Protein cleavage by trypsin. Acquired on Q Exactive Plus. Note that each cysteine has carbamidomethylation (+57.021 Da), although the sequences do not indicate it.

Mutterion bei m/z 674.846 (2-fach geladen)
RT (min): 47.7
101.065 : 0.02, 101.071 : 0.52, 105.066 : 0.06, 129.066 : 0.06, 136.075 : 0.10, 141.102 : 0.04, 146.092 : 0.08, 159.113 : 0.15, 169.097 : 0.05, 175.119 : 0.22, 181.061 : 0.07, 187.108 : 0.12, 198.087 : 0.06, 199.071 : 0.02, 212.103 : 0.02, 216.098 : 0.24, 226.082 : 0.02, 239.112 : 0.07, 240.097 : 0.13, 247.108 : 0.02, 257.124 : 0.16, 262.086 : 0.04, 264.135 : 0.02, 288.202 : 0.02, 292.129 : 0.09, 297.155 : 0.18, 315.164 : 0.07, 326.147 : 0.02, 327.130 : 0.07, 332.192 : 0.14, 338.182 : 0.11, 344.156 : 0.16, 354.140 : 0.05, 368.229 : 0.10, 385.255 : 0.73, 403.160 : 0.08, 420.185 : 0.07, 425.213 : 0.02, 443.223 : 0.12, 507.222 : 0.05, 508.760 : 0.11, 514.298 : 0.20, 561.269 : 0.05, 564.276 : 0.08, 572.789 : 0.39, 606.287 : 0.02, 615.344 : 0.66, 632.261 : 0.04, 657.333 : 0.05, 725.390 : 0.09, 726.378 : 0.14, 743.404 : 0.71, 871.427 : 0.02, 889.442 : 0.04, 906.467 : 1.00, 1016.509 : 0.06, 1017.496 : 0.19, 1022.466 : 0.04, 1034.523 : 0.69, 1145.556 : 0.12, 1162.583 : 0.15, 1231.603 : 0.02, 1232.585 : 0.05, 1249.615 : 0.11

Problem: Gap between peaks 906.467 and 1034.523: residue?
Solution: A residue mass of 128.059, that of glutamine (Q), matches the observed gap of 128.056.

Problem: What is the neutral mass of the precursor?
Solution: 1347.677 Da, the result of (m/z minus 1.00728) times 2.

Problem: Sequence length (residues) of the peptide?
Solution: It contains 11 residues.

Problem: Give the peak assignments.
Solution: 175.119: y1, 288.202: y2, 385.255: y3, 514.298: y4, 615.344: y5, 743.404: y6, 906.467: y7, 1034.523: y8, 1162.583: y9, 1249.615: y10, 187.108: b2, 315.164: b3, 443.223: b4, 606.287: b5, 368.229: y3-NH3, 725.390: y6-H2O, 726.378: y6-NH3, 889.442: y7-NH3, 1016.509: y8-H2O, 1017.496: y8-NH3, 508.760: y8-H2O 2+, 1145.556: y9-NH3, 572.789: y9-H2O 2+, 1231.603: y10-H2O, 1232.585: y10-NH3, 169.097: b2-H2O, 297.155: b3-H2O, 425.213: b4-H2O, 159.113: a2, 198.087: internal SQ-H2O, 216.098: internal SQ, 257.124: internal QQ, 264.135: internal QY-CO, 292.129: internal QY, 326.147: internal SQQ-H2O, 344.156: internal SQQ, 420.185: internal QQY, 507.222: internal SQQY, 101.071: imm. Q, 136.075: imm. Y

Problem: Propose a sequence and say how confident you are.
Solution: VSQQYQTEPLR
Probability correct: 99%

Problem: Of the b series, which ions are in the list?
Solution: b2, b3, b4 and b5.

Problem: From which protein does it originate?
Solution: AAEL000377-PA (AaeL_AAEL000377, Q17PF9), residues 232 to 242; number of other genes with the same peptide: 1.

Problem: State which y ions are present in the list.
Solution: y1, y2, y3, y4, y5, y6, y7, y8, y9 and y10.

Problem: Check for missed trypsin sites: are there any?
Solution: None.